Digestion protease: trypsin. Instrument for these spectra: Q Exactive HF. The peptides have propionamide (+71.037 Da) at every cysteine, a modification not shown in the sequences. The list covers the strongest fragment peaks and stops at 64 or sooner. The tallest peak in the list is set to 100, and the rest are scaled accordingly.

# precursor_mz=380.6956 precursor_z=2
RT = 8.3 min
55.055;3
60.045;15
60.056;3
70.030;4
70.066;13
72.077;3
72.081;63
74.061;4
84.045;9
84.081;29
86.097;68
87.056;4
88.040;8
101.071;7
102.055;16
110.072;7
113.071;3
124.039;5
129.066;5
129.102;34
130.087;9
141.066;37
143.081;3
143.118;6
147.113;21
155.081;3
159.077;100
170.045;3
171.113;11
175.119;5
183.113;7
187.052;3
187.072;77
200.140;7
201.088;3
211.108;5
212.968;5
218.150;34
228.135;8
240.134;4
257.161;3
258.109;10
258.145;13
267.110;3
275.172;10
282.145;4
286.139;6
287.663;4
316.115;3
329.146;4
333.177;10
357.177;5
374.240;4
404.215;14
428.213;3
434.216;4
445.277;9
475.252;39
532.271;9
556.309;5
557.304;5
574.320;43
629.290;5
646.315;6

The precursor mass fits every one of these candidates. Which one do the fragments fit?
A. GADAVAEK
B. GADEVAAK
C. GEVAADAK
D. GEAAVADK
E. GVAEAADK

Option C.

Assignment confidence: 0.99
Peak assignments: 72.081 (immonium V); 84.045 (immonium E-H2O); 84.081 (immonium K-NH3); 88.040 (immonium D); 102.055 (immonium E); 129.102 (y1-H2O); 130.087 (y1-NH3); 143.081 (int AA); 143.118 (int VA-CO); 147.113 (y1); 159.077 (a2); 171.113 (int VA); 187.072 (b2); 200.140 (y2-H2O); 218.150 (y2); 258.109 (int AAD); 258.145 (a3); 286.139 (b3); 287.663 (y6(2+)); 329.146 (int AADA); 333.177 (y3); 357.177 (b4); 404.215 (y4); 428.213 (b5); 475.252 (y5); 556.309 (y6-H2O); 574.320 (y6)